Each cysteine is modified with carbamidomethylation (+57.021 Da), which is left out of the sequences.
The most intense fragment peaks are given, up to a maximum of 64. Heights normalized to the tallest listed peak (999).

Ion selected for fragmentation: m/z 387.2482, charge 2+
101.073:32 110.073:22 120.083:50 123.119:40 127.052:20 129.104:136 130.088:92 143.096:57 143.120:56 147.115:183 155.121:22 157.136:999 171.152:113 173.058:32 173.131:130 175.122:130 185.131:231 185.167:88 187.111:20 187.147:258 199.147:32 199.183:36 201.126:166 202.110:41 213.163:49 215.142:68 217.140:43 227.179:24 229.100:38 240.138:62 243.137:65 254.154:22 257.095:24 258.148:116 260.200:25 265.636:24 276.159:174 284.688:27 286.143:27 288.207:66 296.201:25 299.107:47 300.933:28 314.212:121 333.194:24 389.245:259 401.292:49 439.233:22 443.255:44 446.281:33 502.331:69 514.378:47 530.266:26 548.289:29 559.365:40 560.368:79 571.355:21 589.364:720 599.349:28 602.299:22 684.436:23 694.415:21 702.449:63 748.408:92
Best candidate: ALSILEK
Estimated confidence: 99%
Close rivals: nothing close
Molecular formula: C35H64N8O11
Error: +16.0 ppm
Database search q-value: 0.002
Protein's organism: Brochothrix thermosphacta
Precursor neutral mass: 772.482 Da
Residues whose order the peaks leave open: none
Labelled peaks:
129.104  y1-H2O
130.088  y1-NH3
147.115  y1
157.136  a2
173.131  internal-LS-CO
185.131  b2
199.183  internal-IL-CO
201.126  internal-LS
215.142  internal-LE-CO
227.179  internal-IL
243.137  internal-LE
254.154  b3-H2O
258.148  y2-H2O
276.159  y2
296.201  internal-LSI-H2O
314.212  internal-LSI
389.245  y3
443.255  internal-SILE
502.331  y4
571.355  y5-H2O
589.364  y5
684.436  y6-H2O
702.449  y6

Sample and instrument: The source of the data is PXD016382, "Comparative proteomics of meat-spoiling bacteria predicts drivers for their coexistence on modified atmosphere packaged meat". Conditions of this sample: material: bacterial cells; medium: meat simulation medium; time: exponential growth phase. Digested with trypsin. Mass spectrometer Q Exactive HF-X, fragmentation HCD.